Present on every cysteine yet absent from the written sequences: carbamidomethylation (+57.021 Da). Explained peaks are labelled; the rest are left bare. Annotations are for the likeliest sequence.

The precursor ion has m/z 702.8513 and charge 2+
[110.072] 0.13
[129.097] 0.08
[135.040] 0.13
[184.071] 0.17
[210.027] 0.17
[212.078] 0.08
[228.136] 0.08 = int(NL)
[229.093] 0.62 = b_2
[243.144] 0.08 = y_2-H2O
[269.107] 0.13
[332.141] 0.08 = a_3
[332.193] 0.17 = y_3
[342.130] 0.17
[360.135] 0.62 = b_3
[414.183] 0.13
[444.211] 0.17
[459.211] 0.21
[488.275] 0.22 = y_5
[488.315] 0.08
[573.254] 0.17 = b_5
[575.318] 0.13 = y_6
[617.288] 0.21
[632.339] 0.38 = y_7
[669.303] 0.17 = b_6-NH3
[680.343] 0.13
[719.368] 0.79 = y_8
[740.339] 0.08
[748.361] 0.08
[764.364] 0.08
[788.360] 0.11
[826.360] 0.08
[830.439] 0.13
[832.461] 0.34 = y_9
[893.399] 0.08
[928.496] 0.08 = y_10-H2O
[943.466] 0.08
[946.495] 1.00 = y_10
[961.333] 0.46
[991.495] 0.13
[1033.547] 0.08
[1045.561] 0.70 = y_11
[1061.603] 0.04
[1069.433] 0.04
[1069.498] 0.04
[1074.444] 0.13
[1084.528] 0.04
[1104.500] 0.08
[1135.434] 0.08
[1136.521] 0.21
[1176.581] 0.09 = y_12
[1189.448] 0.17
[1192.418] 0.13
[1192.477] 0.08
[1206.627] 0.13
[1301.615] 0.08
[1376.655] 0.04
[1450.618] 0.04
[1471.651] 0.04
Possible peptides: {"NNMVNLSGSGVANK": "high"}
Modified residues: none; Elemental formula: C56H97N19O21S; Theoretical neutral mass: 1403.6827 Da; Precursor mass error: +3.8 ppm; Bonds covered: 9 of 13; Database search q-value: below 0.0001; Order taken from the database: G10-V11, A12-K14

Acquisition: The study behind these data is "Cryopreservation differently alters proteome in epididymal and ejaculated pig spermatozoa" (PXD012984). Source organism: Sus scrofa domesticus. The study compares the proteome of fresh and frozen-thawed boar spermatozoa taken from the cauda epididymis and from the ejaculate of the same boars, which differ in how well they survive freezing. Four sperm sources (fresh and frozen-thawed, epididymal and ejaculated) were quantified by SWATH with three technical replicates each. Sperm pellets extracted in urea/thiourea/CHAPS buffer, cleaned by 1D SDS-PAGE, in-gel trypsin digestion; nanoLC C18 180 min gradient on TripleTOF 5600, data-dependent acquisition for the spectral library and SWATH for quantification. Conditions of this sample: material: spermatozoa. The proteins were cleaved with trypsin. Note that the instrument was TripleTOF 5600.